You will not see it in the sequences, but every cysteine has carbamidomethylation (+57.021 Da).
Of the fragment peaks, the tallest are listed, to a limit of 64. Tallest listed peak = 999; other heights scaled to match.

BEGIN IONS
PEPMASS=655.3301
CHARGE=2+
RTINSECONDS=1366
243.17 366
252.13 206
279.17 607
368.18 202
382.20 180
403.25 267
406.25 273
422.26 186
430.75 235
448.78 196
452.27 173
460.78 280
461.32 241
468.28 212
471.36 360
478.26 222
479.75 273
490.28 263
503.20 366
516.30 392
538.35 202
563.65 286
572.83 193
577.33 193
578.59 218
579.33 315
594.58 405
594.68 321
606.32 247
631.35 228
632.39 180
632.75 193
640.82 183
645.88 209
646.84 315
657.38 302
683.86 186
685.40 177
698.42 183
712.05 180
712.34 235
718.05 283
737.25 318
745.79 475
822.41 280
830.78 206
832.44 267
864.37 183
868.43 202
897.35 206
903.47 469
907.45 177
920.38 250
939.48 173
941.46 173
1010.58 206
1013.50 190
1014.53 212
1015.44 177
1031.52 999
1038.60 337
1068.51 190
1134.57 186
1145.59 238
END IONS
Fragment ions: {"279.17": "y2 +IM[Oxidation]", "478.26": "y4 +AQ", "939.48": "y8", "1068.51": "y9 +E", "468.28": "b5", "832.44": "b8 +HIN", "903.47": "b9 +A", "1031.52": "b10 +Q", "516.30": "b10²⁺", "1013.50": "b10-H2O", "1014.53": "b10-NH3", "577.33": "a6"}
First choice: GALEPHINAQIM[Oxidation] (99%)
Mods: oxidation on M12
Chemical formula: C56H92N16O18S
Calculated mass: 1308.6496 Da
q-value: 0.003
From protein: Superoxide dismutase [Mn], mitochondrial (SOD2, P04179)
Location: 36-47
Precursor neutral mass: 1308.646 Da

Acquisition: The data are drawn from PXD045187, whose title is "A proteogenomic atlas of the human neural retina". The sample was prepared from Homo sapiens. The sample: material: neural retina; clinical group: healthy (no visual impairment). The peptides result from digestion with chymotrypsin. The spectra were recorded on timsTOF Pro 2. Fragments were measured at unit resolution, so match them within 0.5 m/z.